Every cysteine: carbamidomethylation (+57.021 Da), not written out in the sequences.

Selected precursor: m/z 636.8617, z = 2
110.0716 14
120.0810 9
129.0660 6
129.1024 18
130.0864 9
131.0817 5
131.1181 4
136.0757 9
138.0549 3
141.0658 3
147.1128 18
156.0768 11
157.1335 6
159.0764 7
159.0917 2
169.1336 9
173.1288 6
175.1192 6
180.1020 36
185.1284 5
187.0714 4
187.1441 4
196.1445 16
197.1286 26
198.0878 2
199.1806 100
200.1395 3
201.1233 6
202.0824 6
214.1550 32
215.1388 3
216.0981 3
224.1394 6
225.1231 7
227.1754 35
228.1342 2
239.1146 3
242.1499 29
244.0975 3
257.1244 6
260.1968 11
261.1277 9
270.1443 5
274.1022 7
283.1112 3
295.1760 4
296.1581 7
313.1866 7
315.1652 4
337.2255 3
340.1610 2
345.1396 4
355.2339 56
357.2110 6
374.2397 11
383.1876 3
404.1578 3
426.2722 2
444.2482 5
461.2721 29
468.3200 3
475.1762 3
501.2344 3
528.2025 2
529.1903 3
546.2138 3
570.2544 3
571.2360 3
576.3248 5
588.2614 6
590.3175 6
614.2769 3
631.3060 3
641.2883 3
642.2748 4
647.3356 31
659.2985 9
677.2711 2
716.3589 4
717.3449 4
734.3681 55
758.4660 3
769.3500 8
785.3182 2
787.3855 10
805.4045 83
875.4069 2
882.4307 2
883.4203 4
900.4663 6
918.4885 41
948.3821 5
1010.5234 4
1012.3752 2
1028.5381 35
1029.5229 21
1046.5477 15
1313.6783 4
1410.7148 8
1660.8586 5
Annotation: 147.11 y1, 260.20 y2, 374.24 y3, 461.27 y4, 590.32 y5, 647.34 y6, 734.37 y7, 805.40 y8, 918.49 y9, 1046.55 y10, 227.18 b2, 355.23 b3, 468.32 b4, 129.10 y1-H2O, 130.09 y1-NH3, 357.21 y3-NH3, 444.25 y4-NH3, 315.17 y6-H2O²⁺, 716.36 y7-H2O, 717.34 y7-NH3, 1028.54 y10-H2O, 1029.52 y10-NH3, 337.23 b3-H2O, 199.18 a2, 131.08 internal AS-CO, 141.07 internal AS-H2O, 157.13 internal IA-CO, 159.08 internal AS, 185.13 internal IA, 187.07 internal GE, 198.09 internal ASG-H2O, 200.14 internal NL-CO, 202.08 internal SN, 214.16 internal IQ-CO, 216.10 internal ASG, 228.13 internal NL, 242.15 internal IQ, 274.10 internal SGE, 313.19 internal QIA, 345.14 internal ASGE, 426.27 internal IQIA
Peptide call: LIQIASGESNLK (confidence 0.99)
Formula: C55H97N15O19 | Error: +0.3 ppm | Bonds covered: 10 of 11 | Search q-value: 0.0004 | Observed mass: 1271.709 Da

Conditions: Species listed for the study: Spodoptera frugiperda and Trichoplusia ni. Sample details: strain: Sf21; material: cells; extract: tryptic peptides, high pH reversed-phase prefractionated; method: MaxQuant Andromeda peak list, HCD FTMS. Peptides were generated by digestion with trypsin. Charge deconvolution was applied to those fragments whose charge was readable.